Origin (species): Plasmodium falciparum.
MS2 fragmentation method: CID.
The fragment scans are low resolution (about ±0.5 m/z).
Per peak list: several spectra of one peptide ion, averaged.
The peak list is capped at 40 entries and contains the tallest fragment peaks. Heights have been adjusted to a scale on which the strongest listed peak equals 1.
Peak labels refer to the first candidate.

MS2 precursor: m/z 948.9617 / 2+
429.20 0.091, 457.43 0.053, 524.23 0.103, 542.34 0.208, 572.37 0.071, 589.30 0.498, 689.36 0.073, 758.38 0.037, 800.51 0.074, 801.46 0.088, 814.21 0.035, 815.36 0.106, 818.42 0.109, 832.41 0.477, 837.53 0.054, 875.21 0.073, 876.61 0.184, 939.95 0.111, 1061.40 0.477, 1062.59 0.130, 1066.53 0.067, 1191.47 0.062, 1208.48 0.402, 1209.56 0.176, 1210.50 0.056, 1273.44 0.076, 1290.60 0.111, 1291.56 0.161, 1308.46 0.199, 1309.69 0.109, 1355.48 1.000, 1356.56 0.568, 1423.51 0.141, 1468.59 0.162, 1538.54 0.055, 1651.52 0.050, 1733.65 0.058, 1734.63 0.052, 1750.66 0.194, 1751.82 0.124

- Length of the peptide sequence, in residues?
  Number of residues: 16.

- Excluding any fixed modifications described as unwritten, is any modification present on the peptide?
  Yes, it carries oxidation on M7.

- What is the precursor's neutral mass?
  Evaluating 2 × (m/z − 1.00728) gives 1895.909 Da.

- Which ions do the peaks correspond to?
  589.30 -> y5 | 832.41 -> y7 | 1061.40 -> y9 | 1208.48 -> y10 | 1355.48 -> y11 | 1468.59 -> y12 | 429.20 -> b4 | 542.34 -> b5 | 689.36 -> b6 | 1308.46 -> b11 | 1423.51 -> b12 | 1750.66 -> b15 | 758.38 -> y6-NH3 | 814.21 -> y7-H2O | 815.36 -> y7-NH3 | 1191.47 -> y10-NH3 | 524.23 -> b5-H2O | 818.42 -> b7-H2O | 1290.60 -> b11-H2O | 1291.56 -> b11-NH3 | 1733.65 -> b15-NH3 | 939.95 -> parent-H2O++ | 1062.59 -> y9 13C | 1209.56 -> y10 13C | 1356.56 -> y11 13C | 1734.63 -> b15-NH3 13C | 1751.82 -> b15 13C

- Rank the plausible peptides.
  ITTLIFM[Oxidation]NDGWDNNVK, very strong

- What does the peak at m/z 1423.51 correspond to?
  Peak at m/z 1423.51, assigned b12: the first 12 residues (ITTLIFMNDGWD), charge 1+.

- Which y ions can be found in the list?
  y5, y7, y9, y10, y11 and y12.